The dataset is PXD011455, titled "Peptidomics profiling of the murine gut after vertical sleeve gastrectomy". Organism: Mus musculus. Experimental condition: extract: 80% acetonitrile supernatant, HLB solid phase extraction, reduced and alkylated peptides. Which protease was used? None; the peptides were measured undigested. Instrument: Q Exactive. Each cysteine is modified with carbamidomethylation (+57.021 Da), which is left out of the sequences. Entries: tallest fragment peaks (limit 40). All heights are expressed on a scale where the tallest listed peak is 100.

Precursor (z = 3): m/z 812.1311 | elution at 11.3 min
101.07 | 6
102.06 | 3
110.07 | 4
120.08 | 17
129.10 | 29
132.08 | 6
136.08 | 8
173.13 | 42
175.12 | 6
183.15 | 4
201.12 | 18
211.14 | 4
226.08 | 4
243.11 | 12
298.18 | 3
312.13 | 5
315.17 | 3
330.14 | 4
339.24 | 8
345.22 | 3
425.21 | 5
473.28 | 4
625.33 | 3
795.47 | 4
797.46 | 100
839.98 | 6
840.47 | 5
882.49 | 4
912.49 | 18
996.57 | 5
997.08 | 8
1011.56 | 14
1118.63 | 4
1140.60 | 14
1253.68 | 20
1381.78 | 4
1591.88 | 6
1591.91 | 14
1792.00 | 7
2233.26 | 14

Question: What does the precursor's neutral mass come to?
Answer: 2433.371 Da, obtained as 3 × (m/z − 1.00728).

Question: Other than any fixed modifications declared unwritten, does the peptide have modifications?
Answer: No modifications to list.

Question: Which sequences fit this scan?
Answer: TVNQSLLSPLKLEVDPNIQAVR
Conf.: 99%
Other candidates: none close

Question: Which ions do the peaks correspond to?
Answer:
101.07  Q immonium
102.06  E immonium
173.13  a2
175.12  y1
183.15  int(PL-CO)
201.12  b2
211.14  int(PL)
243.11  int(NQ)
298.18  int(LSP)
312.13  int(NQS-H2O)
315.17  b3
330.14  int(NQS)
339.24  int(PLK)
345.22  y3
425.21  b4-H2O
473.28  y4
625.33  b6-H2O
797.46  y7
839.98  y15++
912.49  y8
996.57  y18++
997.08  y18++ M+1
1011.56  y9
1140.60  y10
1253.68  y11
1381.78  y12
1591.91  y14
1792.00  y16

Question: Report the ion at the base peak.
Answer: The peak at m/z 797.46 comes from y7, that is, the last 7 residues (PNIQAVR), charge 1+.

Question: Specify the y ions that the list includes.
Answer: y1, y3, y4, y7, y8, y9, y10, y11, y12, y14, y15, y16 and y18.

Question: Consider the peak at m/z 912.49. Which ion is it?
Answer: Ion y8 is the peak at m/z 912.49: the last 8 residues (DPNIQAVR), charge 1+.